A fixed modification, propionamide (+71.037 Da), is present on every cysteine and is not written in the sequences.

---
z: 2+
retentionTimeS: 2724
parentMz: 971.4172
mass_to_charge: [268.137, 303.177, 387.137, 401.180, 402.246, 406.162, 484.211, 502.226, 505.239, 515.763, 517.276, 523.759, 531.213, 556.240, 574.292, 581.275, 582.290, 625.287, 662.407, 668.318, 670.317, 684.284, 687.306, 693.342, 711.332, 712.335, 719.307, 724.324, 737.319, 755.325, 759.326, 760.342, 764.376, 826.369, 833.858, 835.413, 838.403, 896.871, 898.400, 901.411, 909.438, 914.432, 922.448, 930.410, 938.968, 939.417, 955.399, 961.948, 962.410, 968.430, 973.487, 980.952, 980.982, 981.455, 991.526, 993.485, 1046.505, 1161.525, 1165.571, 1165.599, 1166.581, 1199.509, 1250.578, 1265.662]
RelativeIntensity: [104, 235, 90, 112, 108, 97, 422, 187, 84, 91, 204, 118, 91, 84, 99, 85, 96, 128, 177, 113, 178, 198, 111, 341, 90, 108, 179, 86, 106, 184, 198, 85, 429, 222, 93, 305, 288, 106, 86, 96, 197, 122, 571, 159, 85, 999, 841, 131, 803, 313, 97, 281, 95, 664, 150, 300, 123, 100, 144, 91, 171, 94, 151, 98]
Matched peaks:
prec-CH4SO²⁺: 939.417
prec-H2O²⁺: 962.410
y8: 838.403
y5: 517.276
y9: 909.438
y13²⁺: 719.307
y10: 1046.505
y10²⁺: 523.759
y13-CH4SO²⁺: 687.306
y11: 1161.525
b3: 406.162
y16-NH3²⁺: 898.400
y11²⁺: 581.275
y14-NH3²⁺: 760.342
Candidates:
1) EFEVM(+15.99)EDHAGTYGLGDR - 0.85
Mods: oxidation on M5; Molecular formula: C82H120N22O31S; Precursor error: -0.6 ppm; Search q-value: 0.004; From protein: Microtubule-associated protein tau (MAPT, P10636); Organism: Homo sapiens; Measured neutral mass: 1940.820 Da; Residues the ladder does not order: E1-E3, M5-E6, G10-Y12, G13-R17

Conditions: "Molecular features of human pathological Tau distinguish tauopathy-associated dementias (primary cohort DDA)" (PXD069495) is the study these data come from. Sampled organism(s): Homo sapiens. Conditions of this sample: material: cerebral cortex; clinical group: chronic traumatic encephalopathy; extract: sarkosyl-insoluble fraction. enzyme=trypsin. Tandem mass spectra were obtained on timsTOF Pro.